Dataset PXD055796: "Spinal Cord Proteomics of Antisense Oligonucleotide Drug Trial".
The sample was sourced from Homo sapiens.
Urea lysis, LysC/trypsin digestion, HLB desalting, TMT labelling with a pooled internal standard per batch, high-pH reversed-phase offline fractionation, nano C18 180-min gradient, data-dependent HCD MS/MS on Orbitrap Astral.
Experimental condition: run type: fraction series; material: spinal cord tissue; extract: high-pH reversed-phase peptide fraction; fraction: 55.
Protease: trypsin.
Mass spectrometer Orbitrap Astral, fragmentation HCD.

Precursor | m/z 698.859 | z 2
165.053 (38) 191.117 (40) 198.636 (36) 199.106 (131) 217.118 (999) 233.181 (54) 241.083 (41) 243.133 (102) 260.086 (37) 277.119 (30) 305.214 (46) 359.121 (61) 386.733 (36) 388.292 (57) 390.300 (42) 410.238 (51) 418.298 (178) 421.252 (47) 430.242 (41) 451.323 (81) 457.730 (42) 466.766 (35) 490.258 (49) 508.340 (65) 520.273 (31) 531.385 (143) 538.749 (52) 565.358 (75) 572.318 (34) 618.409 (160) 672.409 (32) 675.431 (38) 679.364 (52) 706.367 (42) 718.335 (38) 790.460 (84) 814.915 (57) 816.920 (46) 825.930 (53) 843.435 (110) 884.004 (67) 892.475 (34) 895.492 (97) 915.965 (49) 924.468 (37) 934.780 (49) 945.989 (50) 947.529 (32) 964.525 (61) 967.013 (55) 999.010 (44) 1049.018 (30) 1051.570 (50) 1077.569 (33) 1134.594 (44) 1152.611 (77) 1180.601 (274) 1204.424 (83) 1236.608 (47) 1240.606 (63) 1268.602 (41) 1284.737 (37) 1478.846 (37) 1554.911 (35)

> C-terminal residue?
Threonine, T.

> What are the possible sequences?
[+304.2071]-LISGDSSSEPT
How sure: very high, 99%
Other possibilities: n/a

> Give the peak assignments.
199.106 is y2-H2O, 217.118 is y2, 260.086 is int SGD, 305.214 is intact tag, 390.300 is a1, 418.298 is b1, 531.385 is b2, 618.409 is b3, 675.431 is b4, 790.460 is b5, 964.525 is b7, 1051.570 is b8, 1152.611 is a9, 1180.601 is b9

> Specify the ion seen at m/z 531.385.
The ion at m/z 531.385 is b2, corresponding to the first 2 residues (LI), charge 1+.

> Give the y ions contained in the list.
y2.

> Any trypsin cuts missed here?
It has none.